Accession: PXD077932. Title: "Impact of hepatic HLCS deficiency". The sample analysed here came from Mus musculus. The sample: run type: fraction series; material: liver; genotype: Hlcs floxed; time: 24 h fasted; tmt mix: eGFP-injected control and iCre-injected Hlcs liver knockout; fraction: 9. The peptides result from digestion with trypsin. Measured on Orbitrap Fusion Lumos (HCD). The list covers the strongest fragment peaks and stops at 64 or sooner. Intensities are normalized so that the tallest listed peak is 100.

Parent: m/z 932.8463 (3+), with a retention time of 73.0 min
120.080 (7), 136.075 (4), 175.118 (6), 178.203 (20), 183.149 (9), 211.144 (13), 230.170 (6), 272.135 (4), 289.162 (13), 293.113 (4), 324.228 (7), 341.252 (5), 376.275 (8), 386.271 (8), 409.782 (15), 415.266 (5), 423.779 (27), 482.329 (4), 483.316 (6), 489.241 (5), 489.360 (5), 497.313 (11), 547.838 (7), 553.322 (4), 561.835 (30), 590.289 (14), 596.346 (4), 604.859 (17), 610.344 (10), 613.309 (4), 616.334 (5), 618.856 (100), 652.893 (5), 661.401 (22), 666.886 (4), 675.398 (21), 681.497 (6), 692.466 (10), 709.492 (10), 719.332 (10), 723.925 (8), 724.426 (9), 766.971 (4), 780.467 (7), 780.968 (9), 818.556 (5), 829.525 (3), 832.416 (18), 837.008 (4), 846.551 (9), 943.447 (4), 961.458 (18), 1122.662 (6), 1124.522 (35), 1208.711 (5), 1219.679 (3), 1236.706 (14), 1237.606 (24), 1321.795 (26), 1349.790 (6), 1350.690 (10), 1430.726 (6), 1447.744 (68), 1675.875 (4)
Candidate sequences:
1. [TMT6plex]-RIPLHFENIPLLYEIETAENR 0.99
PTMs: a TMT 6/10/11-plex tag on the N-terminus
Molecular formula: C125[13C]4H203N32[15N]O36
Precursor mass error: -0.1 ppm
Share of listed intensity explained: 84%
Bond coverage: 17 of 20
Stretches of unproven order: I2-L4, A18-E19
Peak identities: [(120.080, "Imm-F"), (136.075, "Imm-Y"), (175.118, "y1"), (183.149, "internal IP-CO"), (211.144, "internal IP"), (230.170, "whole tag"), (272.135, "y2-NH3"), (289.162, "y2"), (293.113, "internal YE"), (324.228, "internal IPL"), (386.271, "b1"), (415.266, "b5-NH3²⁺"), (423.779, "b5²⁺"), (482.329, "b2-NH3"), (489.241, "y4"), (497.313, "b6²⁺"), (553.322, "b7-NH3²⁺"), (561.835, "b7²⁺"), (590.289, "y5"), (610.344, "b8-NH3²⁺"), (616.334, "internal PLLYE"), (618.856, "b8²⁺"), (666.886, "b9-NH3²⁺"), (675.398, "b9²⁺"), (681.497, "a4"), (692.466, "b4-NH3"), (709.492, "b4"), (719.332, "y6"), (723.925, "b10²⁺"), (724.426, "b10²⁺ isotope"), (780.467, "b11²⁺"), (780.968, "b11²⁺ isotope"), (818.556, "a5"), (829.525, "b5-NH3"), (832.416, "y7"), (837.008, "b12²⁺"), (846.551, "b5"), (943.447, "y8-H2O"), (961.458, "y8"), (1122.662, "b7"), (1124.522, "y9"), (1208.711, "a8"), (1219.679, "b8-NH3"), (1236.706, "b8"), (1237.606, "y10"), (1321.795, "a9"), (1349.790, "b9"), (1350.690, "y11"), (1430.726, "y12-NH3"), (1447.744, "y12")]